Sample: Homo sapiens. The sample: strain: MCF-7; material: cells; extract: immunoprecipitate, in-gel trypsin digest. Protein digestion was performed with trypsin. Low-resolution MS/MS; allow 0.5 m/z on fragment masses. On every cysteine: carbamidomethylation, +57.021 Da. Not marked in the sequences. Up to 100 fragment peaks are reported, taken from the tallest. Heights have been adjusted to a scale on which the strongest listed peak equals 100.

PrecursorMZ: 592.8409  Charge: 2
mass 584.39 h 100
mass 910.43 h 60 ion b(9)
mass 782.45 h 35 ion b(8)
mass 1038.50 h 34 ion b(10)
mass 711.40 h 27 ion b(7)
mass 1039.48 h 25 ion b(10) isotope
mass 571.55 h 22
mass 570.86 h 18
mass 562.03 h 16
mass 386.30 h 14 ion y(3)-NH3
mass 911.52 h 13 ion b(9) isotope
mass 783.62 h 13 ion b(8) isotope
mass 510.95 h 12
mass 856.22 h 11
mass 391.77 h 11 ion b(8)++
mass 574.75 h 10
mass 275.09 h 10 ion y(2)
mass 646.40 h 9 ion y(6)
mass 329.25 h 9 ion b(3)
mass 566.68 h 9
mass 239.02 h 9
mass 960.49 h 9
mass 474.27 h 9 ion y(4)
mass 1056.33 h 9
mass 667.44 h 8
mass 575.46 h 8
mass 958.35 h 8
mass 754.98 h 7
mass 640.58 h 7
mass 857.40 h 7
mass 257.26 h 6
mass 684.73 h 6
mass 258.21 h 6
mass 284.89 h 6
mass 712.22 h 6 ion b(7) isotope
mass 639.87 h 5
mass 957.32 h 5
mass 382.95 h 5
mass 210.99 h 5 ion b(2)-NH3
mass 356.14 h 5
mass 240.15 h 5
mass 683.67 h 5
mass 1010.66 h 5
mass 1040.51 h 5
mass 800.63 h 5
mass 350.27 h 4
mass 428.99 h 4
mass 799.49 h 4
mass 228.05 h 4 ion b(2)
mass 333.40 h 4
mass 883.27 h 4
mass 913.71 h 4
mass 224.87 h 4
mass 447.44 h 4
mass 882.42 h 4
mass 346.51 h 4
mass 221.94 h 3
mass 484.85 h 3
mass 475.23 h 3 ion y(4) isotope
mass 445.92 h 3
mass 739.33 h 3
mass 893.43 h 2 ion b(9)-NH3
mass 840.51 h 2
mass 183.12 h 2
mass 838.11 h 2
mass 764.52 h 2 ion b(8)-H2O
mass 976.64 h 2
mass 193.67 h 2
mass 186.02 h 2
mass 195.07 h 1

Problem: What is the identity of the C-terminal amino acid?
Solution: Residue: lysine (K).

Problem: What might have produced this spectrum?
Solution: ARTPLTAAQQK
Conf.: near certain

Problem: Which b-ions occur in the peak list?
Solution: b2, b3, b7, b8, b9 and b10.

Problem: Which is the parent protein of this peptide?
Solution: Protein capicua homolog (CIC, Q96RK0), residues 470 to 480.

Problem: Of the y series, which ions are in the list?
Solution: y2, y4 and y6.

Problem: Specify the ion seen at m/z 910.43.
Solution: That's b(9) at m/z 910.43, in other words the first 9 residues (ARTPLTAAQ), charge 1+.